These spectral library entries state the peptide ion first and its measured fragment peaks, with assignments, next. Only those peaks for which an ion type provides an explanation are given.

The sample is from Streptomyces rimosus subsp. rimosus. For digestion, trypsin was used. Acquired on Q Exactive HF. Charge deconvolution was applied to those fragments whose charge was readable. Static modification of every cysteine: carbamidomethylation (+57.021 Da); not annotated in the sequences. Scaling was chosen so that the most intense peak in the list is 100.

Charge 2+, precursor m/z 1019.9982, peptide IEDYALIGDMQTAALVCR
175.120 | 13 (y1); 350.136 | 11 (internal DYA); 358.162 | 13 (b3)
479.179 | 10 (internal EDYA); 592.264 | 21 (b5); 705.345 | 12 (b6)
790.419 | 14 (y7); 1049.523 | 21 (y9); 1164.550 | 16 (y10)
1221.575 | 100 (y11); 1334.663 | 46 (y12); 1447.743 | 26 (y13)
1518.794 | 14 (y14)
Confidence in the match: near certain, 99%

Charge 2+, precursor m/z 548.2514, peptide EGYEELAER
84.045 | 10 (E-H2O immonium); 86.097 | 30 (L/I immonium); 102.056 | 26 (a1)
136.076 | 100 (Y immonium); 157.134 | 30 (internal LA-CO); 169.061 | 8 (b2-H2O)
175.120 | 25 (y1); 185.129 | 8 (internal LA); 187.072 | 7 (b2)
241.082 | 4 (internal EE-H2O); 259.093 | 6 (internal EE); 265.120 | 7 (internal YE-CO)
293.114 | 16 (internal YE); 304.163 | 10 (y2); 332.125 | 9 (b3-H2O)
375.200 | 35 (y3); 461.168 | 5 (b4-H2O); 488.284 | 38 (y4)
599.317 | 6 (y5-H2O); 617.327 | 44 (y5); 728.359 | 12 (y6-H2O)
746.370 | 39 (y6); 909.436 | 5 (y7); 966.453 | 5 (y8)
Confidence in the match: near certain, 99%

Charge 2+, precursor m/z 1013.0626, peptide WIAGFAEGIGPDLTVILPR
159.092 | 17 (W immonium); 175.119 | 12 (y1); 201.124 | 6 (internal TV)
242.151 | 6 (internal IAG); 255.149 | 9 (y2-NH3); 272.175 | 55 (y2)
276.135 | 6 (internal AGF); 300.173 | 12 (b2); 385.256 | 13 (y3)
498.344 | 5 (y4); 811.544 | 17 (y7); 1023.626 | 27 (y9)
1080.645 | 100 (y10); 1193.732 | 13 (y11); 1250.752 | 48 (y12)
1379.794 | 26 (y13); 1450.833 | 38 (y14); 1654.926 | 17 (y16)
1725.962 | 25 (y17)
Confidence in the match: near certain, 99%

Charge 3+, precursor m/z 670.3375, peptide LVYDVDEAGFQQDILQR
175.119 | 34 (y1); 185.165 | 61 (a2); 199.181 | 80 (internal IL-CO)
201.124 | 21 (internal DI-CO); 213.160 | 34 (b2); 227.176 | 31 (internal IL)
229.119 | 19 (internal DI); 245.077 | 11 (internal DE); 279.097 | 20 (internal YD)
286.151 | 10 (y2-NH3); 303.178 | 27 (y2); 316.114 | 15 (internal DEA)
342.203 | 77 (internal DIL); 344.146 | 15 (internal VDE); 378.167 | 14 (internal VYD)
416.262 | 56 (y3); 491.251 | 17 (b4); 493.193 | 16 (internal YDVD)
529.347 | 60 (y4); 644.374 | 73 (y5); 754.423 | 13 (y6-H2O)
755.407 | 20 (y6-NH3); 772.432 | 100 (y6); 882.479 | 28 (y7-H2O)
883.466 | 41 (y7-NH3); 900.491 | 53 (y7); 962.450 | 11 (b9)
1104.580 | 46 (y9); 1175.621 | 21 (y10)
Confidence in the match: near certain, 99%

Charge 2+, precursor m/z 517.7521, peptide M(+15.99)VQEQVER
72.082 | 16 (V immonium); 101.072 | 25 (Q immonium); 175.119 | 47 (y1)
219.117 | 98 (a2); 247.111 | 17 (b2); 304.162 | 13 (y2)
403.230 | 17 (y3); 531.290 | 26 (y4); 660.334 | 44 (y5)
770.381 | 19 (y6-H2O); 771.366 | 27 (y6-NH3); 788.391 | 100 (y6)
887.461 | 14 (y7)
Confidence in the match: near certain, 99%